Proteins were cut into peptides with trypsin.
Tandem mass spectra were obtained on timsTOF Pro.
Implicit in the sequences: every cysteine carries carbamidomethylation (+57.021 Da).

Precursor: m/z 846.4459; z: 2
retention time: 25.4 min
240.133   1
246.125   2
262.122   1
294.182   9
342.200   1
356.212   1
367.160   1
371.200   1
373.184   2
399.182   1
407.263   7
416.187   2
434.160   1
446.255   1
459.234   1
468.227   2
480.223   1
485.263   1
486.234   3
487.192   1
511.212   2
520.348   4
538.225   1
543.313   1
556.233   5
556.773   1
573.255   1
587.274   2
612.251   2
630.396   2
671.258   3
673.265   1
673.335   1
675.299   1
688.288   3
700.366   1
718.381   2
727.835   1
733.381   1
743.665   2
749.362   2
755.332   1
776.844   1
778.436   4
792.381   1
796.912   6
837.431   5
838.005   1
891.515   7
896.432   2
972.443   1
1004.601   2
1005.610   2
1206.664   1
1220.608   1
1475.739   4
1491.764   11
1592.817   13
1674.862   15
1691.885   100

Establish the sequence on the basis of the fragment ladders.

The precursor has m/z 846.4459 and charge 2+, which gives a neutral mass of 1690.877 Da.

y ladder as read from the C-terminus, with water plus a proton (19.018) as the base:
y2 294.182: +275.164 = a gap (could be F + K, in either order)
y3 407.263: +113.081 = L/I
y4 520.348: +113.085 = L/I
y6 778.436: +258.088 = tentatively E + E
y7 891.515: +113.079 = L/I
y8 1004.601: +113.086 = L/I
y10 1206.664: +202.063 = a gap (could be A + M, or D + S, in either order)
y? 1491.764: +285.100 = a gap, not read here
y? 1592.817: +101.053 = T
From the final y ion to the full peptide (MH+): 99.07 = V

b series, read from the N-terminus, beginning at a proton (1.007):
b? 486.234: +485.227 = a gap, not read here
b? 573.255: +87.021 = S
b? 688.288: +115.033 = D

Sequence with mass gaps: VT{285.100}SDLL{258.088}LL{275.164}. Each L may be isoleucine.

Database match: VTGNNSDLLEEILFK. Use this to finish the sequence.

285.100 = GNN (calculated 285.107)
258.088 = EE (calculated 258.085)
275.164 = FK (calculated 275.163)
Calculated mass 1690.878 Da; observed 1690.877 Da.

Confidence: 0.99
Matched peaks:
ion	m/z
b3-H2O+	240.133
y2+	294.182
int DLL	342.200
y3+	407.263
y7++	446.255
b5-H2O+	468.227
int LLEE	485.263
b5+	486.234
y4+	520.348
b6-NH3+	556.233
b6+	573.255
b7-NH3+	671.258
b7+	688.288
y6+	778.436
y14++	796.912
prec-H2O++	837.431
y7+	891.515
b9-H2O+	896.432
y8+	1004.601
y8+ M+1	1005.610
y10+	1206.664
y13+	1491.764
y14+	1592.817
prec+	1691.885